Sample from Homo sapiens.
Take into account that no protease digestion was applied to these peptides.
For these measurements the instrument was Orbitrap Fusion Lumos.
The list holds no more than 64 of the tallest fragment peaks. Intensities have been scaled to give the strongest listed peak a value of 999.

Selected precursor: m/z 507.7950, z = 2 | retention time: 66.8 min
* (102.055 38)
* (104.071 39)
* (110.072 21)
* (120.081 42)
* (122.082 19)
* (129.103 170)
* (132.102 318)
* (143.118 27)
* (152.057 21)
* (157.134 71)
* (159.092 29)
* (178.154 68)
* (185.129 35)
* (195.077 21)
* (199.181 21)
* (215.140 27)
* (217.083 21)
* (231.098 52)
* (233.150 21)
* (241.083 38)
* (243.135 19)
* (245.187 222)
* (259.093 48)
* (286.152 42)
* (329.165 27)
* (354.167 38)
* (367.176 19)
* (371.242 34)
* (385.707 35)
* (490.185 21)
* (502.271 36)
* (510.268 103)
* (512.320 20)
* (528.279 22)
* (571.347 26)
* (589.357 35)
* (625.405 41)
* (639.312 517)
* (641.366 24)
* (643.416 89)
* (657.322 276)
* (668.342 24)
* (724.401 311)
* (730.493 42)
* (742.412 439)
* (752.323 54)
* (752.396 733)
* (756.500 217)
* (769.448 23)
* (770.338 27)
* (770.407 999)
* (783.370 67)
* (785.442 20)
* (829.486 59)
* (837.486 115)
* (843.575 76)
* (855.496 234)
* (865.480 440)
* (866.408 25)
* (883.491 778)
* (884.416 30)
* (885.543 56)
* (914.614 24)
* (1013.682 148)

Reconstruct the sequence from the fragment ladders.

The 2+ precursor at m/z 507.7950 corresponds to a neutral mass of 1013.575 Da.

y ladder, starting at 19.018 for water plus a proton, read from the C-terminus:
y1 132.102: +113.084 = L/I
y2 245.187: +113.085 = L/I
y 643.416: +398.229 = a stretch of undetermined residues
y 756.500: +113.084 = L/I
y 885.543: +129.043 = E
Delta mass, final y ion to intact peptide (MH+): 129.04 = E

b fragments, read from the N-terminus, starting with one proton (1.007):
b2 259.093: +258.086 = a mass that would fit E + E
b4 528.279: +269.186 = maybe L/I + R; order not shown
b5 657.322: +129.043 = E
b6 770.407: +113.085 = L/I
b7 883.491: +113.084 = L/I
Going from the last b ion to the whole peptide (MH+ minus water): 113.08 = L/I

From b 528.279, y 643.416 and the neutral mass: 156.11 = R

EEIREILL is the matched peptide, and its calculated mass is 1013.576 Da. The masses do not tell L from I, so that choice is not read from the ladders.

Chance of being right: 99%
Ion assignments: 102.06 = a1; 132.10 = y1; 215.14 = internal EI-CO; 231.10 = a2; 241.08 = b2-H2O; 243.14 = internal EI; 245.19 = y2; 259.09 = b2; 286.15 = internal RE; 329.17 = b5^2+; 354.17 = b3-H2O; 385.71 = b6^2+; 510.27 = b4-H2O; 512.32 = internal IREI; 528.28 = b4; 625.41 = y5-H2O; 639.31 = b5-H2O; 643.42 = y5; 657.32 = b5; 742.41 = a6; 752.40 = b6-H2O; 756.50 = y6; 770.41 = b6; 855.50 = a7; 865.48 = b7-H2O; 883.49 = b7; 885.54 = y7